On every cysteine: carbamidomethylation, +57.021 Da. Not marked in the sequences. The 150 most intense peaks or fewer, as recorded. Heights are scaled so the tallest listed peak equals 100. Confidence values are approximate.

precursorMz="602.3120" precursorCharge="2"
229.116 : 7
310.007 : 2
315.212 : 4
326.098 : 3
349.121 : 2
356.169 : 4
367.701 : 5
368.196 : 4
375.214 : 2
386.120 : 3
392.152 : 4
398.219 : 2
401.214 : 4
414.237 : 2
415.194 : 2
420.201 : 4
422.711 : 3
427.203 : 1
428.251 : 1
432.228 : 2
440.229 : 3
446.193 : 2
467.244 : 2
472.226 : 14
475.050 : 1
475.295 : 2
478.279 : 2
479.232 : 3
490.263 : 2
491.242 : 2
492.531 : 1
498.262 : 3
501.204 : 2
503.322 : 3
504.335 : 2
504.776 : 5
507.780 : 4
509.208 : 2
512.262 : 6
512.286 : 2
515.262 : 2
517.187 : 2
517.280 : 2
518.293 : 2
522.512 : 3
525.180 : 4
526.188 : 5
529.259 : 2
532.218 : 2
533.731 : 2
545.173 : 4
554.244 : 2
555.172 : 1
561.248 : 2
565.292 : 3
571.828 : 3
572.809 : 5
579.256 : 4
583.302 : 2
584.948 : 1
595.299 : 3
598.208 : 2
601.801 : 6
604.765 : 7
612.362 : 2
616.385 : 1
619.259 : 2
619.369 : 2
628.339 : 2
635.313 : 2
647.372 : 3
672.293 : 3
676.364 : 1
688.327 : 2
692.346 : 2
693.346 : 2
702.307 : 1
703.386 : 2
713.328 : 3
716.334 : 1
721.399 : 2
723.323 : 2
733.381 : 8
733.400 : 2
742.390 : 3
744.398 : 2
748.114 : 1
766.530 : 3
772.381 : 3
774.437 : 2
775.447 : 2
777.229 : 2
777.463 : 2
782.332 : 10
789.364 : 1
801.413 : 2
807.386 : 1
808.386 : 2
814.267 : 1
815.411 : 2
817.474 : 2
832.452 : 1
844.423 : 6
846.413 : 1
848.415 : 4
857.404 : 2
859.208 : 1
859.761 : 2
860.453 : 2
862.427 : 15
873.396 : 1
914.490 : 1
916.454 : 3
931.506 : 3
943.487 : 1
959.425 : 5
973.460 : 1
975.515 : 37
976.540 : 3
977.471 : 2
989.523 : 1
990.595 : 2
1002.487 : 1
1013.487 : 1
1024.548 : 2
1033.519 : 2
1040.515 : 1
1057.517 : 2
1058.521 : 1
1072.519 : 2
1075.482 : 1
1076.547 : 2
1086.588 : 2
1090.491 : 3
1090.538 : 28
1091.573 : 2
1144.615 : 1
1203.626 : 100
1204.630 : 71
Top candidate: IDIEDDRTVK
Conf.: 0.99
Chemical formula: C50H86N14O20 | Calculated monoisotopic mass: 1202.6143 Da | Precursor mass error: -4.0 ppm | Explained intensity: 48% | Taxon: Brucella abortus
Ion assignments:
b(2): 229.12
b(7)-H2O 2+: 420.20
y(7)-H2O 2+: 422.71
y(4): 503.32
b(9) 2+: 529.26
y(6): 733.38
y(7)-H2O: 844.42
b(7): 857.40
y(7): 862.43
y(8): 975.52
b(9): 1057.52
b(9) 13C: 1058.52
y(9)-H2O: 1072.52
y(9): 1090.54
parent: 1203.63
parent 13C: 1204.63

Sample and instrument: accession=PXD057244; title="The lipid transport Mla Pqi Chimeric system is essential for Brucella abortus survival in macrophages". This one is from Brucella abortus. Conditions of this sample: material: cell lysate; extract: Strep-tag affinity pull-down of MpcA (MagStrep XT beads). Cleaved with trypsin. Measured on timsTOF Pro.